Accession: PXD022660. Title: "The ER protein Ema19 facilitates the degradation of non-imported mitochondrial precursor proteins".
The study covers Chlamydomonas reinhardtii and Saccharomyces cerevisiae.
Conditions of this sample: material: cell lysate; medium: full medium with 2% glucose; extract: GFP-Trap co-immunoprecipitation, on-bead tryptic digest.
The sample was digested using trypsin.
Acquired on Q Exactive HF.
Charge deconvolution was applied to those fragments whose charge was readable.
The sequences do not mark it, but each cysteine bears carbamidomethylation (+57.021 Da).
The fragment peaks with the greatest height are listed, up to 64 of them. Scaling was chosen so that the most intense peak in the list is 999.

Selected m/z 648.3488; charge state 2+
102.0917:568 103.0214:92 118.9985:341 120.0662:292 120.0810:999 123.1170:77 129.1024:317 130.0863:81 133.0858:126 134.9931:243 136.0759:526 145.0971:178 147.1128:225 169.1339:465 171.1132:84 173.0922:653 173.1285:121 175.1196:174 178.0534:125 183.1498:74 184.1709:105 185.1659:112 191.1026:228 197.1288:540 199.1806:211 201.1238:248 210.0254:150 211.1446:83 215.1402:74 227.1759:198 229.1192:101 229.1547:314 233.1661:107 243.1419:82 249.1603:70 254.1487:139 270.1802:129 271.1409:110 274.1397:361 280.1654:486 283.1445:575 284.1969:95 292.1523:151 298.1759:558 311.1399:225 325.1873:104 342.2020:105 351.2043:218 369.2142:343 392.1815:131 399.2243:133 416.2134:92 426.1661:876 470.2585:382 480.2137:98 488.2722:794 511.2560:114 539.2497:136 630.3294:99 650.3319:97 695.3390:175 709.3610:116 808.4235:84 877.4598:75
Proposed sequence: FYDILGVPVTAT (prob. 99%)
Modifications: none
Molecular formula: C62H94N12O18
Error: +1.7 ppm
Share of listed intensity explained: 69%
Bonds covered: 8 of 11
Protein: Mitochondrial protein import protein MAS5 (YDJ1, P25491)
Location: 7-18
Species: Saccharomyces cerevisiae
Observed mass: 1294.683 Da
Termini: one end was not made by the enzyme
Marked peaks:
102.0917 568 unknown
103.0214 92 unknown
118.9985 341 unknown
120.0662 292 y1+
120.0810 999 immonium F
123.1170 77 unknown
129.1024 317 unknown
130.0863 81 unknown
133.0858 126 unknown
134.9931 243 unknown
136.0759 526 immonium Y
145.0971 178 unknown
147.1128 225 unknown
169.1339 465 internal VP-CO
171.1132 84 internal LG
173.0922 653 y2-H2O+
173.1285 121 internal VT-CO
175.1196 174 unknown
178.0534 125 unknown
183.1498 74 unknown
184.1709 105 unknown
185.1659 112 unknown
191.1026 228 y2+
197.1288 540 internal VP
199.1806 211 internal IL-CO
201.1238 248 internal VT
210.0254 150 unknown
211.1446 83 unknown
215.1402 74 unknown
227.1759 198 internal IL
229.1192 101 internal DI
229.1547 314 unknown
233.1661 107 unknown
243.1419 82 unknown
249.1603 70 unknown
254.1487 139 internal GVP
270.1802 129 internal LGV
271.1409 110 unknown
274.1397 361 y3-H2O+
280.1654 486 internal PVT-H2O
283.1445 575 a2+
284.1969 95 internal ILG
292.1523 151 y3+
298.1759 558 internal PVT
311.1399 225 b2+
325.1873 104 unknown
342.2020 105 internal DIL
351.2043 218 unknown
369.2142 343 internal PVTA
392.1815 131 internal YDI
399.2243 133 internal DILG
416.2134 92 unknown
426.1661 876 b3+
470.2585 382 y5-H2O+
480.2137 98 unknown
488.2722 794 y5+
511.2560 114 a4+
539.2497 136 b4+
630.3294 99 unknown
650.3319 97 unknown
695.3390 175 unknown
709.3610 116 b6+
808.4235 84 b7+
877.4598 75 unknown